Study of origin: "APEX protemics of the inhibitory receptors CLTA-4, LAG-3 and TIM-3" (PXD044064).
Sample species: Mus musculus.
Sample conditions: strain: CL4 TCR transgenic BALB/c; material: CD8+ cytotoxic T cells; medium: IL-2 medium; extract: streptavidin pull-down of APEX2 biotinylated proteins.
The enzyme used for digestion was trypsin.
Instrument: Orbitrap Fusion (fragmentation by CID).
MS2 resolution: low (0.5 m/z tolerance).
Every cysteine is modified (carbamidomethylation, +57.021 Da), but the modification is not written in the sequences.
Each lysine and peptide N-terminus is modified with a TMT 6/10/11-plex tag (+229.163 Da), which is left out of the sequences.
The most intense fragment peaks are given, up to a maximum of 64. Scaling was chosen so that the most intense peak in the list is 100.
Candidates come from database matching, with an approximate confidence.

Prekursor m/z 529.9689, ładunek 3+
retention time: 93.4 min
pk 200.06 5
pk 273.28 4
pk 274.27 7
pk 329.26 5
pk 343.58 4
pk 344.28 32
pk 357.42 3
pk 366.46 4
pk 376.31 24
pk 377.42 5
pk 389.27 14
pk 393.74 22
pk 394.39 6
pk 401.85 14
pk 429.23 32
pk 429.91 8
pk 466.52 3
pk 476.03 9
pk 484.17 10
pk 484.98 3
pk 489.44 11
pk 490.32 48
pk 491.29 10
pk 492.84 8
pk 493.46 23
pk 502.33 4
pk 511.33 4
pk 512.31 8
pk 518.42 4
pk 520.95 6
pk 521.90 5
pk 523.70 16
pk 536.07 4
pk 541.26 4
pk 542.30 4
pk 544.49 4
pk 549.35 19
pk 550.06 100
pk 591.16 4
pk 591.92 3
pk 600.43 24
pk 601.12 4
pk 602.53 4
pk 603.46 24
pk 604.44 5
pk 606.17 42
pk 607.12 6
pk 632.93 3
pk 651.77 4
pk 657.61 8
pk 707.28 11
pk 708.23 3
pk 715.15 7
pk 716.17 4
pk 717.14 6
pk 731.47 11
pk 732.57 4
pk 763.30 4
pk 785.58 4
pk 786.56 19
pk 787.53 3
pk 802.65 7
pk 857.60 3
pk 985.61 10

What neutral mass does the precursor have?
1586.885 Da, the result of (m/z minus 1.00728) times 3.

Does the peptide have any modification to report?
None to report.

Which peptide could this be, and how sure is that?
ISNLEAQITDVR
Estimated confidence: 0.99

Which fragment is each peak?
- 550.06: b8++
- 490.32: y4
- 429.23: b6++
- 600.43: b9++
- 603.46: y5
- 493.46: b7++
- 786.56: b5
- 401.85: y7++
- 389.27: y3
- 707.28: b11++
- 731.47: y6
- 491.29: y4 isotope
- 985.61: b7
- 274.27: y2
- 604.44: y5 isotope
- 544.49: b3
- 366.46: y6++
- 732.57: y6 isotope
- 857.60: b6
- 787.53: b5 isotope
- 466.52: y8++

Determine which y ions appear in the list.
y2, y3, y4, y5, y6, y7 and y8.

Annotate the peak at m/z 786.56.
m/z 786.56 is assigned as b5, that is, the first 5 residues (ISNLE), charge 1+.

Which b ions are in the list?
b3, b5, b6, b7, b8, b9 and b11.

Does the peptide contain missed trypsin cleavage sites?
Missed sites: 0.